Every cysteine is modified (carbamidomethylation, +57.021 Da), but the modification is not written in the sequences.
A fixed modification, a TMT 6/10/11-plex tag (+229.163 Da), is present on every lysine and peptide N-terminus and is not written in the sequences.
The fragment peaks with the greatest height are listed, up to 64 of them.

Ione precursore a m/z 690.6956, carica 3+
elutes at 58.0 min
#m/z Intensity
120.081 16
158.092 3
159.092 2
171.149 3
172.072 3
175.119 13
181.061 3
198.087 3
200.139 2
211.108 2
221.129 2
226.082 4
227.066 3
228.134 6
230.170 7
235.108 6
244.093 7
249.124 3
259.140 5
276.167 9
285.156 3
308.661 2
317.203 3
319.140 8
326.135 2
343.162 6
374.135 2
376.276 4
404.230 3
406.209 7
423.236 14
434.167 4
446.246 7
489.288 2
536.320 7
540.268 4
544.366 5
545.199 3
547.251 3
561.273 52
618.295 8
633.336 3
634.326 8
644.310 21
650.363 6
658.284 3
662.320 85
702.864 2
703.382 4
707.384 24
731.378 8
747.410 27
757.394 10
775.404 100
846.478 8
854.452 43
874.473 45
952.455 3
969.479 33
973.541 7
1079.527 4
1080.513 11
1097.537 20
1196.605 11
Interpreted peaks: {"175.119": "y1", "276.167": "y2", "423.236": "y3", "536.320": "y4", "650.363": "y5", "707.384": "y6", "854.452": "y7", "969.479": "y8", "1097.537": "y9", "1196.605": "y10", "317.203": "b1", "446.246": "b2", "561.273": "b3", "662.320": "b4", "775.404": "b5", "874.473": "b6", "973.541": "b7", "158.092": "y1-17", "259.140": "y2-17", "406.209": "y3-17", "633.336": "y5-17", "952.455": "y8-17", "1079.527": "y9-18", "1080.513": "y9-17", "540.268": "y9-18^2", "644.310": "b4-18", "757.394": "b5-18", "634.326": "a4", "747.410": "a5", "846.478": "a6", "172.072": "int. GN", "200.139": "int. VQ-28", "221.129": "int. FT-28", "228.134": "int. VQ", "244.093": "int. QD", "249.124": "int. FT", "285.156": "int. GNI", "319.140": "int. FGN", "343.162": "int. VQD", "434.167": "int. DFGN", "120.081": "Imm-F", "230.170": "intact tag"}
Suggested sequence: SEDTLVVQDFGNIFTR
Certainty: 0.99
Modified residues: only the fixed ones
Chemical formula: C89[13C]4H145N22[15N]O30
Precursor error: +0.8 ppm
Matched intensity: 89%
Cleavages seen: 15 of 15
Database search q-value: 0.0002
Neutral mass: 2069.065 Da
Residues whose order the peaks leave open: none

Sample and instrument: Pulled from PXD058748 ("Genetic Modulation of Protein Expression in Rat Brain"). Sample source (organism): Rattus norvegicus. Recorded for this sample: material: whole brain. Protease used: trypsin. MS/MS on Orbitrap Fusion, fragmentation by HCD.